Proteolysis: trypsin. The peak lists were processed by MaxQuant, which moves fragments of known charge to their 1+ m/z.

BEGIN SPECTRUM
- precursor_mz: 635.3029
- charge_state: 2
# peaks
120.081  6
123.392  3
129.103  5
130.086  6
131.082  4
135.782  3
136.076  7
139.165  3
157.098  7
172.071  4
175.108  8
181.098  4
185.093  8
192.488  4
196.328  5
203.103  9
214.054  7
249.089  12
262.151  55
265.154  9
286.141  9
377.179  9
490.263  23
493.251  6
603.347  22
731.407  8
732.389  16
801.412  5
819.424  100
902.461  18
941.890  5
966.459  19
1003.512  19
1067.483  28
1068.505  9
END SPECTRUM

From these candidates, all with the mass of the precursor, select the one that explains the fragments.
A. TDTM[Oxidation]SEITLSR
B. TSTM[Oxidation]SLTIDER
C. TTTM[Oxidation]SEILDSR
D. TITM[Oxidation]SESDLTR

C (TTTM[Oxidation]SEILDSR).

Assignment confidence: confident, 99%
Annotated peaks: 175.11: a2 | 185.09: b2-18 | 203.10: b2 | 249.09: internal-TM[Oxidation] | 262.15: y2 | 286.14: b3-18 | 377.18: y3 | 490.26: y4 | 603.35: y5 | 732.39: y6 | 801.41: y7-18 | 819.42: y7 | 902.46: y8-64 | 966.46: y8 | 1003.51: y9-64